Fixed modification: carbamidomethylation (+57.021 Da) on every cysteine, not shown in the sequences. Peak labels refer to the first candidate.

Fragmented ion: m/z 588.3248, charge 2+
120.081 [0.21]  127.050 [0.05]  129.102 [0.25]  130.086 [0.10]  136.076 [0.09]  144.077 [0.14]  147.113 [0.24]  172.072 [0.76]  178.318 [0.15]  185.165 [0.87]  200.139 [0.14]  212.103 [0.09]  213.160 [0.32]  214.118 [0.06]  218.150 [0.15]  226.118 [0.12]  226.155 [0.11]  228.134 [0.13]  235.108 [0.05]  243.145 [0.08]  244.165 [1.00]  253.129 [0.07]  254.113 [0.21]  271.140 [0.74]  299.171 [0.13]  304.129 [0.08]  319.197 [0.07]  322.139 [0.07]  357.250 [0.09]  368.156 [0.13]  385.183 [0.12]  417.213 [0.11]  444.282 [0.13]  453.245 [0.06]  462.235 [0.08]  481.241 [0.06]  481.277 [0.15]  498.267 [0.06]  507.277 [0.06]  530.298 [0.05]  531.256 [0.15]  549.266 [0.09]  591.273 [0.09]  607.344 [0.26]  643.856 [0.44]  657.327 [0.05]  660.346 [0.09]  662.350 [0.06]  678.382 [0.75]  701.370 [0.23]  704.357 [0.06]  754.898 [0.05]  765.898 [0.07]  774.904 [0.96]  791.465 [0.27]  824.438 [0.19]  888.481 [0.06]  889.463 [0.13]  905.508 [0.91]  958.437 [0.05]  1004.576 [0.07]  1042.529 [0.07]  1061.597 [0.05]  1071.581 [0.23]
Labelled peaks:
129.102	y1-H2O
130.086	y1-NH3
136.076	Imm-Y
144.077	a2
147.113	y1
172.072	b2
200.139	int NI-CO
214.118	int VN
226.155	y2-H2O
228.134	int NI
235.108	int AY
243.145	a3
244.165	y2
253.129	b3-H2O
254.113	b3-NH3
271.140	b3
299.171	int NIA
304.129	int AYS-H2O
322.139	int AYS
357.250	y3
368.156	b4-NH3
385.183	b4
444.282	y4
462.235	int NIAY
481.241	b5-NH3
498.267	b5
607.344	y5
678.382	y6
791.465	y7
888.481	y8-NH3
905.508	y8
1004.576	y9
1061.597	y10
Ranking:
1. NGVNIAYSIPK, very strong
Modified residues: none
Theoretical neutral mass: 1174.6346 Da
Precursor mass error: +0.4 ppm
Intensity explained: 58%
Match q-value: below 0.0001
Measured neutral mass: 1174.635 Da

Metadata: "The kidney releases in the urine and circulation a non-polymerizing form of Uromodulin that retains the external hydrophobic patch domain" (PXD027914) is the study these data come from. The sample: organism: Homo sapiens; method: Orbitrap Fusion Lumos, trypsin digest, EThcD. Digest: trypsin. The experiment used HCD for fragmentation.